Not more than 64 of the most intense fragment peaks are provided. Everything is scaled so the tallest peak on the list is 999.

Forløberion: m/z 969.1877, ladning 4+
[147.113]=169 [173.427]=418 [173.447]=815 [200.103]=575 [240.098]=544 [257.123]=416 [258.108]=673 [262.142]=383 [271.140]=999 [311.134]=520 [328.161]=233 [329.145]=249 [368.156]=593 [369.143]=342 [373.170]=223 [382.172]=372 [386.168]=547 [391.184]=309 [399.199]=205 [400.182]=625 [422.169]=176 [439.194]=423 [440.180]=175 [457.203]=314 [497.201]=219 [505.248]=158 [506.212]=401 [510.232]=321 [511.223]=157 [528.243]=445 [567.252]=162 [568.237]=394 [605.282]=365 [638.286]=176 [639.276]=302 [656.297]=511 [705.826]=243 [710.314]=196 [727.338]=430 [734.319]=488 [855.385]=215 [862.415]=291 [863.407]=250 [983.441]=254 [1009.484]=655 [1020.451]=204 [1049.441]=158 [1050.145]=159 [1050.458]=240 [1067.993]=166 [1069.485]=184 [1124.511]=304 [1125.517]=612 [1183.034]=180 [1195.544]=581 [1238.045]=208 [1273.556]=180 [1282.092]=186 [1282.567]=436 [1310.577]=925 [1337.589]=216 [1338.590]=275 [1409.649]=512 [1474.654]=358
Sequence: AAQEQQAAQGAEQAQDNGPKDDNVVDADFKEVDEDK
Conf.: very high
Modified residues: none | Cleavages seen: 21 of 35 | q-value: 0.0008 | From protein: Chaperone protein DnaK (dnaK, Q182E8) | Protein positions: 580-615 | Protein's organism: Clostridioides difficile | Observed mass: 3872.722 Da
Peak assignments:
  271.140 b3
  1310.577 y11
  258.108 internal QE
  1009.484 y8
  400.182 b4
  368.156 internal QEQ-18
  1195.544 y10
  200.103 internal AQ
  386.168 internal QEQ
  240.098 internal QE-18
  311.134 internal AQE-18
  1409.649 y12
  656.297 b6
  734.319 y6
  528.243 b5
  1282.567 b25^2+
  727.338 b7
  257.123 internal QQ
  506.212 y4
  262.142 y2
  382.172 b4-18
  605.282 y5
  1474.654 y27^2+
  510.232 b5-18
  457.203 internal AQEQ
  391.184 y3
  1124.511 y9
  639.276 b6-17
  862.415 y7
  983.441 b10
  329.145 internal AQE
  328.161 internal QQA
  373.170 y3-18
  1337.589 y24-17^2+
  1238.045 y22-17^2+
  399.199 internal QQAA
  710.314 b7-17
  1282.092 y23^2+
  638.286 b6-18
  147.113 y1
  1067.993 y19^2+
  505.248 y8^2+
  511.223 b5-17

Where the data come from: Sample from Clostridioides difficile 630. Protein cleavage by trypsin. Fragment spectra were generated by HCD and measured on Orbitrap Fusion.